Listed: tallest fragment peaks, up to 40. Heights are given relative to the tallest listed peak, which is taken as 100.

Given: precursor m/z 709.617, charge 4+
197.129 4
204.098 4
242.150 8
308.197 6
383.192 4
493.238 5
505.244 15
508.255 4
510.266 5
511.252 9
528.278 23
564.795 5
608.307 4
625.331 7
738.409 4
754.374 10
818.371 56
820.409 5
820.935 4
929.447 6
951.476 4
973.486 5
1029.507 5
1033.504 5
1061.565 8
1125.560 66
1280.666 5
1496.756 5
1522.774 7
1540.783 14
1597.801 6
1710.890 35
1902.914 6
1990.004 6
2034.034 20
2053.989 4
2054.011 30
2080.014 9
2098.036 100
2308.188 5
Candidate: IGAATNPIPVADISPTVAPPIPSEPM(+15.99)NK with a sodium ion in place of a proton (+21.982 Da); the site is not settled (low)
What each peak is: 505.244 is y4 | 818.371 is y7 | 1125.560 is y10 | 951.476 is y18 2+ | 2098.036 is y20 | 2308.188 is y22 | 242.150 is b3 | 528.278 is b6 | 625.331 is b7 | 738.409 is b8 | 1710.890 is b18 | 754.374 is y7-CH4SO | 1061.565 is y10-CH4SO | 510.266 is b6-H2O | 511.252 is b6-NH3 | 608.307 is b7-NH3 | 1522.774 is b16-H2O | 197.129 is PV internal | 308.197 is PIP internal

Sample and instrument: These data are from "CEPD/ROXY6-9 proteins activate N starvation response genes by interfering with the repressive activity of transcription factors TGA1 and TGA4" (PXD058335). Species: Arabidopsis thaliana. Proteins were digested with trypsin. Analysis was carried out on Q Exactive HF. Note that fragments of known charge are reported as if singly charged.